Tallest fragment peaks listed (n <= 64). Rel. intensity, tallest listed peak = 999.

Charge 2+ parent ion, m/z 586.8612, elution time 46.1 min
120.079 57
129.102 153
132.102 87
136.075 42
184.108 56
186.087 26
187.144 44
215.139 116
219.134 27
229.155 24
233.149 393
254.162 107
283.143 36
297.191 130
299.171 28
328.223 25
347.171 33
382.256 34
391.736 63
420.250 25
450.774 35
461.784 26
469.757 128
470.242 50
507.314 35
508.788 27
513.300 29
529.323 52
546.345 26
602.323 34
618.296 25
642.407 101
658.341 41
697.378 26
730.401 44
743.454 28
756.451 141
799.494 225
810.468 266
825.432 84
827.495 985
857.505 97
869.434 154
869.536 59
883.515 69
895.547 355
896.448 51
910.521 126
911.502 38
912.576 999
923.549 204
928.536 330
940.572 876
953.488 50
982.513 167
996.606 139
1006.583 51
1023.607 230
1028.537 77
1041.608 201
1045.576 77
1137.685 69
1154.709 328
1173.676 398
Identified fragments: 120.079 is imm F; 132.102 is y1; 186.087 is int NA; 215.139 is y2-H2O; 233.149 is y2; 254.162 is b2; 299.171 is int LNA; 328.223 is y3-H2O; 382.256 is b3; 461.784 is b8-H2O^2+; 513.300 is y5-H2O; 529.323 is b4; 642.407 is b5; 756.451 is b6; 799.494 is a7; 810.468 is b7-NH3; 827.495 is b7; 912.576 is a8; 923.549 is b8-NH3; 940.572 is b8; 1023.607 is b9-H2O
Match: RPKFLNALTL
Confidence in the match: 0.99
Precursor error: +0.1 ppm
Backbone bonds with an ion: 8 of 9
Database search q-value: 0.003
From protein: 3-hydroxyisobutyryl-CoA hydrolase, mitochondrial (HIBCH, Q6NVY1)
Residues: 53-62
Protein's organism: Homo sapiens
Observed mass: 1171.708 Da

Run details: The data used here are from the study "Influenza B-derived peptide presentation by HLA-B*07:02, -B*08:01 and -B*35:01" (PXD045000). Sampled organism(s): Homo sapiens. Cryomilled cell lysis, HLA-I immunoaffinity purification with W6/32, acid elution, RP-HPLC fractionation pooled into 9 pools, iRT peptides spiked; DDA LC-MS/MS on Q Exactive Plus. Sample details: strain: C1R.B*07:02; material: B-lymphoblastoid cells; genotype: transfected with HLA-B*07:02; treatment: uninfected; extract: HLA class I peptides immunopurified with W6/32 antibody; fraction: pool 9. Peptides analyzed as is, no protease digest.